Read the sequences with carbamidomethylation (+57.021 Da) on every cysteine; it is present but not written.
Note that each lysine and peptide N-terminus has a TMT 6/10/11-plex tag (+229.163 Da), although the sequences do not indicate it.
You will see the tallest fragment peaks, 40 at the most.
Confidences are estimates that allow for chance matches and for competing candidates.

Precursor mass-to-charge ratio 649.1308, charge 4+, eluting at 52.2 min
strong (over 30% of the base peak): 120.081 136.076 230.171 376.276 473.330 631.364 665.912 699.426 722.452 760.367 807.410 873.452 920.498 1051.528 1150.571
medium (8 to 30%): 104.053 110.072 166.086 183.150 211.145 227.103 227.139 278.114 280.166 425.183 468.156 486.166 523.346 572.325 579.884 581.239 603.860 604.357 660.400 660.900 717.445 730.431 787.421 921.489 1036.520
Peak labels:
376.276 → y(1) +K
473.330 → y(2) +P
523.346 → y(5)^2+ +NTK
579.884 → y(6)^2+ +I
665.912 → y(8)^2+ +GD
722.452 → y(9)^2+ +L
807.410 → b(5)
920.498 → b(6) +I
1051.528 → b(7) +M
104.053 → imm. M
120.081 → imm. F
230.171 → intact tag
Top hit: IDFSDIMVLGDINTKPK
Est. probability: 0.99
Chemical formula: C109[13C]12H200N23[15N]3O33S
Monoisotopic mass: 2592.4805 Da
Mass error: +5.2 ppm
Bond coverage: 9 of 16
Observed mass: 2592.494 Da
Residues whose order the peaks leave open: I1-D5, G10-D11, N13-K15

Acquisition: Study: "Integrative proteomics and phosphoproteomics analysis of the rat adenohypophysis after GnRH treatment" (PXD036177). The sample was obtained from Rattus norvegicus. Conditions of this sample: material: adenohypophysis; multiplexed conditions: negative control and GnRH (gonadorelin) treated. The digestion used trypsin. The peptide ions were fragmented by HCD; the mass spectrometer was Q Exactive HF.